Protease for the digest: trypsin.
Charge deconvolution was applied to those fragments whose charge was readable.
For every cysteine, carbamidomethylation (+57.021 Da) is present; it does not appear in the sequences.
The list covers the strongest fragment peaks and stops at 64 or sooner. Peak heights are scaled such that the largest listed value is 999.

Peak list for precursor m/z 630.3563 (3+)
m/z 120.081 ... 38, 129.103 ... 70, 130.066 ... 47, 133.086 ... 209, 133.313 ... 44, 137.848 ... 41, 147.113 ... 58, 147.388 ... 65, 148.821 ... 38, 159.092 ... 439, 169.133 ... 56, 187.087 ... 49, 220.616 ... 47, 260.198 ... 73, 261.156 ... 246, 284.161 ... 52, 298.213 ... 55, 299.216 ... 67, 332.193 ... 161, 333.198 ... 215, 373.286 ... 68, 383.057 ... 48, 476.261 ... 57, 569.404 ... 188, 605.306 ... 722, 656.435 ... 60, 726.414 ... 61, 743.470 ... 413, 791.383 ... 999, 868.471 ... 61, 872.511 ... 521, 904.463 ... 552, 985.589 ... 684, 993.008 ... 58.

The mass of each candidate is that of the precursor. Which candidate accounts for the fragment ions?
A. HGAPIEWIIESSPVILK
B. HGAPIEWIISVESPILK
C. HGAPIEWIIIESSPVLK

Option A: HGAPIEWIIESSPVILK. How many b and y ions match? 12 for A, 9 for B and 8 for C.

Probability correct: 0.99
Labelled peaks: {"b7": 791.383, "b6": 605.306, "y9": 985.589, "b8": 904.463, "y8": 872.511, "immonium W": 159.092, "y7": 743.470, "y5": 569.404, "y2": 260.198, "y1-H2O": 129.103, "y3": 373.286, "y6": 656.435, "y1": 147.113, "b5": 476.261, "int SPV": 284.161}